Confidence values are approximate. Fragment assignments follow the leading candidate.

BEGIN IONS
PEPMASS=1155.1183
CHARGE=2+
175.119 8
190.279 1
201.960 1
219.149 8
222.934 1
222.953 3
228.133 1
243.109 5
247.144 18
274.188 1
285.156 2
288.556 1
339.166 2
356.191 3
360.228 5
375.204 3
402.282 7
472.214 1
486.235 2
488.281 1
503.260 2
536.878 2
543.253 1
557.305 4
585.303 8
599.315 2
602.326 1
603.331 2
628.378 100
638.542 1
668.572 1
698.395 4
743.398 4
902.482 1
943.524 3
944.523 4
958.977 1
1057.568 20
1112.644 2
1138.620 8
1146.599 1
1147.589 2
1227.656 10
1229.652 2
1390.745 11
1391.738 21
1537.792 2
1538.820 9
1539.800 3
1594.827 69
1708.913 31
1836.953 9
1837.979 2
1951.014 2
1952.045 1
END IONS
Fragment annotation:
- 175.119: y1
- 274.188: y2
- 402.282: y3
- 628.378: y5
- 743.398: y6
- 943.524: y8
- 1057.568: y9
- 1227.656: y11
- 1390.745: y12
- 1537.792: y13
- 1594.827: y14
- 247.144: b2
- 360.228: b3
- 602.326: b6
- 1138.620: y10-H2O
- 585.303: b6-NH3
- 698.395: b7-NH3
- 902.482: b9-NH3
- 219.149: a2
- 1146.599: precursor-NH3++
- 228.133: LN internal
- 243.109: NGA internal
- 285.156: LNG internal
- 356.191: LNGA internal
- 375.204: FLN internal
Candidate peptides:
  VFLNGALGFYAVNSLDPEKVR, probability 99%
Elemental formula: C107H165N27O30
Calculated monoisotopic mass: 2308.2216 Da
Share of listed intensity explained: 71%
Bond coverage: 14 of 20
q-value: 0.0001
From protein: Putative TldD/pmbA family protein (NVIE_011710, A0A060HFP3)
Protein positions: 54-74
Protein's organism: Nitrososphaera viennensis
Neutral mass: 2308.222 Da

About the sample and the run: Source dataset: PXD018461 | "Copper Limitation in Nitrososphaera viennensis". Organism: Nitrososphaera viennensis EN76. Sample details: strain: EN76; material: cells; treatment: copper limitation (TETA chelator); time: 13 days; extract: TRIzol protein extract. The proteins were cleaved with trypsin. Mass spectrometer: Q Exactive Plus. Note that fragments of known charge are reported as if singly charged.